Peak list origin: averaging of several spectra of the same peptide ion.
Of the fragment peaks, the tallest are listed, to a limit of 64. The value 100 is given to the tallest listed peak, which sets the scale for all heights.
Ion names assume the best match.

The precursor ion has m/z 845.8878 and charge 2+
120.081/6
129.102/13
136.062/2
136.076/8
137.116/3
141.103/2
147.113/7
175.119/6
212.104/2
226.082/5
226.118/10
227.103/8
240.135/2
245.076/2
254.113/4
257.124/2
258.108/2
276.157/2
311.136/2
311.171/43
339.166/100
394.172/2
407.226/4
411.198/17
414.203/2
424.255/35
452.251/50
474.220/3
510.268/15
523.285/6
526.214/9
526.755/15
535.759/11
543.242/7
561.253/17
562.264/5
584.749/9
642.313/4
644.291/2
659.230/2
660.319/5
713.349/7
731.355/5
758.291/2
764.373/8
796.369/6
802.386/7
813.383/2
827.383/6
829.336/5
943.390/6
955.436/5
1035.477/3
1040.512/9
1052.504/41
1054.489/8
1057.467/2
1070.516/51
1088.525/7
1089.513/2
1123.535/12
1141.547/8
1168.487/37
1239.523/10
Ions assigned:
y1	147.11
y2	276.16
y5	659.23
y6	758.29
y7	829.34
y8	943.39
y10	1168.49
y10++	584.75
y11	1239.52
b2	226.08
b3	339.17
b4	452.25
b5	523.29
y1-H2O	129.10
y4-H3PO4	474.22
y5-H3PO4	561.25
y6-H3PO4	660.32
y10-H3PO4	1070.52
y10-H3PO4++	535.76
y11-H3PO4	1141.55
a3	311.17
a4	424.26
int PQ	226.12
int APQN	411.20
int PQNAV	510.27
y5-H3PO4 M+1	562.26
Peptide: Q(pyro)NLLAPQNAVSS(ph)EEK
Reliability: 0.70
Lower-ranked matches: Q(pyro)NLLAPQNAVS(ph)SEEK (0.30)
The site of the modification is ambiguous.
Protein's organism: Mus musculus

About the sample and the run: The sample under study is from Mus musculus. Fragmentation = HCD.